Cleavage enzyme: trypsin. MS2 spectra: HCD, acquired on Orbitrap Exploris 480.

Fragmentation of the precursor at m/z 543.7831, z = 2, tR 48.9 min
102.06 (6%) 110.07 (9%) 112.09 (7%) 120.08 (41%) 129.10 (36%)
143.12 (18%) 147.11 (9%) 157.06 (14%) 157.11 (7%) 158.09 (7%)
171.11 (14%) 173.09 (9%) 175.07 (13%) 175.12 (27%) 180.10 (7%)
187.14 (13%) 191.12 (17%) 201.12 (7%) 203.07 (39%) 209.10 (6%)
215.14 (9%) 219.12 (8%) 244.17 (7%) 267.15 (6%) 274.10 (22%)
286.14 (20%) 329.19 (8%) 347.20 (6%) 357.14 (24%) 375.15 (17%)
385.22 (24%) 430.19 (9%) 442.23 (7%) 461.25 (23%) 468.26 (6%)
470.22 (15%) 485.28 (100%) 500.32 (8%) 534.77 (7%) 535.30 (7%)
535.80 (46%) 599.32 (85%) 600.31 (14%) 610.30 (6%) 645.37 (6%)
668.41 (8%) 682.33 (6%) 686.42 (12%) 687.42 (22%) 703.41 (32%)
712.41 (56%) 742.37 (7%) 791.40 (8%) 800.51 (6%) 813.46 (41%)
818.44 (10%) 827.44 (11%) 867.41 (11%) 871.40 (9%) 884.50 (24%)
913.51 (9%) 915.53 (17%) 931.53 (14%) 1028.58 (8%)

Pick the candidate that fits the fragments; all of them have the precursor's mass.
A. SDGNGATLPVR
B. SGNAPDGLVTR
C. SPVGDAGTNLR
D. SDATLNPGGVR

Answer: D
The b and y ion matches total 3 for A, 1 for B, 1 for C and 9 for D.

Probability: 0.99
Interpreted peaks: 112.09 [imm(R-NH3)], 157.11 [y1-H2O], 158.09 [y1-NH3], 173.09 [AT internal], 175.07 [a2], 175.12 [y1], 187.14 [TL-CO internal], 203.07 [b2], 215.14 [TL internal], 274.10 [b3], 357.14 [b4-H2O], 375.15 [b4], 468.26 [y5-NH3], 470.22 [b5-H2O], 485.28 [y5], 599.32 [y6], 712.41 [y7], 813.46 [y8], 884.50 [y9]
Likely co-fragmented peptide: RIDALVSTGR [z=2] - 385.22 [b3], 668.41 [b6], 703.41 [y7], 818.44 [y8], 913.51 [b9], 931.53 [y9]